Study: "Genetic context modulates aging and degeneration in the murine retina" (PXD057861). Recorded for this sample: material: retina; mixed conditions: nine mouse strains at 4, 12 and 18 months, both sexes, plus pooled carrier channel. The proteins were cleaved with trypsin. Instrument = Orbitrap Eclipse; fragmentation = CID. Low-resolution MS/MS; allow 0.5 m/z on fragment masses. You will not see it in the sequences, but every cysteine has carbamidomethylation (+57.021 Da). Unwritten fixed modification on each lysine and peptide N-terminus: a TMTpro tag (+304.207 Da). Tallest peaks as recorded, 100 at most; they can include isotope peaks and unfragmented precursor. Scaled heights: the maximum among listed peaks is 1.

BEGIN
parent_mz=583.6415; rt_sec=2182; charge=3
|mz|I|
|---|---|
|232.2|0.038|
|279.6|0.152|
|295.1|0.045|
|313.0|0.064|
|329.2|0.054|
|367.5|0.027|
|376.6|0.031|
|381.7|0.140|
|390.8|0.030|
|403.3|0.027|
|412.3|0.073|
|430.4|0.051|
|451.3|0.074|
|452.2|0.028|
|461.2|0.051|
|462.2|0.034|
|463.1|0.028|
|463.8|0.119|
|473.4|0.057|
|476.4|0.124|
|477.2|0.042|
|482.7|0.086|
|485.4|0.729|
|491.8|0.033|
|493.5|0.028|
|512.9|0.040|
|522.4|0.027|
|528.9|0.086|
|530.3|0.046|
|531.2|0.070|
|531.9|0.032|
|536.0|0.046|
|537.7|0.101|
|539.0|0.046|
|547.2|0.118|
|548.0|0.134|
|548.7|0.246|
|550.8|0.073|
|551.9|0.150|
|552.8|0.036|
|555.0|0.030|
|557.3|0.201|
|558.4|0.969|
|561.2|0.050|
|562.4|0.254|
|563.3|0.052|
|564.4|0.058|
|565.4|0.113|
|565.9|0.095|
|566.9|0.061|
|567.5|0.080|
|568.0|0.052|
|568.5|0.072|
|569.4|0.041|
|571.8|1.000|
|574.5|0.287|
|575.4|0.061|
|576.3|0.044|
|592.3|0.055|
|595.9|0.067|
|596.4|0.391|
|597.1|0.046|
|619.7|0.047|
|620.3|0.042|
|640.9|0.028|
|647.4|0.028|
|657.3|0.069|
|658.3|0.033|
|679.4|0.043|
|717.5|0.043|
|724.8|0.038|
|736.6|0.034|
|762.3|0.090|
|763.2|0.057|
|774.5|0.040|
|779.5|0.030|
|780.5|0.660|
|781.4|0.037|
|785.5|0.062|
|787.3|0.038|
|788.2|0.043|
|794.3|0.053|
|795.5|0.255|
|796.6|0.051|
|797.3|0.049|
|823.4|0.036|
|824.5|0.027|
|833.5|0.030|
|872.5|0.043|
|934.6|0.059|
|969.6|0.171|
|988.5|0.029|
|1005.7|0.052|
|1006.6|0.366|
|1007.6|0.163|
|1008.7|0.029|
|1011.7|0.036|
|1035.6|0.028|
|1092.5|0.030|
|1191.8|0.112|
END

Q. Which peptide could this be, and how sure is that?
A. EGTSTPSQVPAGGTR (confidence 99%)

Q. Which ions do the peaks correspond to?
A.
- y6++, 279.6
- y10-H2O++, 476.4
- b7++, 482.7
- y10++, 485.4
- b8++, 547.2
- y6, 558.4
- a3, 564.4
- b3-H2O, 574.5
- b3-H2O M+1, 575.4
- b3, 592.3
- b9++, 596.4
- b4, 679.4
- b5, 780.5
- b5 M+1, 781.4
- y8, 785.5
- y9, 872.5
- y10, 969.6
- b8, 1092.5
- b9, 1191.8

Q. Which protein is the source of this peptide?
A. Sterile alpha motif domain-containing protein 11 (Samd11, Q1RNF8), residues 338 to 352.

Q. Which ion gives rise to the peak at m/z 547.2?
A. The signal at m/z 547.2 is annotated b8++: the first 8 residues (EGTSTPSQ), charge 2+.